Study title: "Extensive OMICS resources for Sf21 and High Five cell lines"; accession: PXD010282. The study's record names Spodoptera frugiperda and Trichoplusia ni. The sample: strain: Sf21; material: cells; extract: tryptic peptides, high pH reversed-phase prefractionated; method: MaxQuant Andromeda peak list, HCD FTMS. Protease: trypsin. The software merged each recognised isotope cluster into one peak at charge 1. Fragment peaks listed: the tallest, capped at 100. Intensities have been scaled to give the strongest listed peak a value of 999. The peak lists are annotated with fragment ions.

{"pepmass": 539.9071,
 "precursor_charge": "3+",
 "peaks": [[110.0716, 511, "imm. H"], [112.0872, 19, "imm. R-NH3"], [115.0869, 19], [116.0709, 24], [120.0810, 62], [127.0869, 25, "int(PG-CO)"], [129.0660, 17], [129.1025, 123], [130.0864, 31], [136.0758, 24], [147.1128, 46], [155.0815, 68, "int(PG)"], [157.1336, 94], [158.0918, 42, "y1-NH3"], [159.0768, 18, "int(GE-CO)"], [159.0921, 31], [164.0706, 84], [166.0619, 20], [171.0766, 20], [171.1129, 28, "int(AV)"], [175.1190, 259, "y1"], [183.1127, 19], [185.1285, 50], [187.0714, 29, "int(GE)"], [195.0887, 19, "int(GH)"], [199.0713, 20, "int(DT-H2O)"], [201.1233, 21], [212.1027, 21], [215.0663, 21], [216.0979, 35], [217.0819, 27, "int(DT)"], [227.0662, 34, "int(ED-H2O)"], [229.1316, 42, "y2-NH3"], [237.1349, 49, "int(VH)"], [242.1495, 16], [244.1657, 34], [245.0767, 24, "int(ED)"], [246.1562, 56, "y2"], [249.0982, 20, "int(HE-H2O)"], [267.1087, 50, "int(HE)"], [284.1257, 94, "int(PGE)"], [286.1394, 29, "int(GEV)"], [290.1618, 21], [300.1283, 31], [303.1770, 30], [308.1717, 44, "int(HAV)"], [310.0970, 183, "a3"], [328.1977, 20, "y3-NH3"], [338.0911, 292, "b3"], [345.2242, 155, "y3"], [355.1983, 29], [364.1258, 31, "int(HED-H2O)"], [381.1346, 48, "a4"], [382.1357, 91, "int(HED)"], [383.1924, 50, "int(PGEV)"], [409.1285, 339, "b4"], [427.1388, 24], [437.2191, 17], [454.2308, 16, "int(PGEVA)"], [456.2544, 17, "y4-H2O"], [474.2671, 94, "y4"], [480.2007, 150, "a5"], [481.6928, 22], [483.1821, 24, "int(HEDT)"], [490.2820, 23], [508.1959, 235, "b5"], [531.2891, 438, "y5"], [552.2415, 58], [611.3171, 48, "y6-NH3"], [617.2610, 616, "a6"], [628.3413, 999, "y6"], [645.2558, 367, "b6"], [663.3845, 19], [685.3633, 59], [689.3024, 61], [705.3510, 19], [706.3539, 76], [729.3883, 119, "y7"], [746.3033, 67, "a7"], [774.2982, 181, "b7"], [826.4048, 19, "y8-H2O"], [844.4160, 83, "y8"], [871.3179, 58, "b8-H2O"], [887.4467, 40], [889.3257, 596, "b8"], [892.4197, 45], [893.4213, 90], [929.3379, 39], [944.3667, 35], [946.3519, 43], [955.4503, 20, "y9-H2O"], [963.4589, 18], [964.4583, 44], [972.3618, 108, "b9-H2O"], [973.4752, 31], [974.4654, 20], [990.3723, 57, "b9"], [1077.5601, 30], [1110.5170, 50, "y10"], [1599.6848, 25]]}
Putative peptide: C[Pyro-carbamidomethyl]GHAVHEDTPGEVAR
Reliability: 70%
Observed mass: 1616.699 Da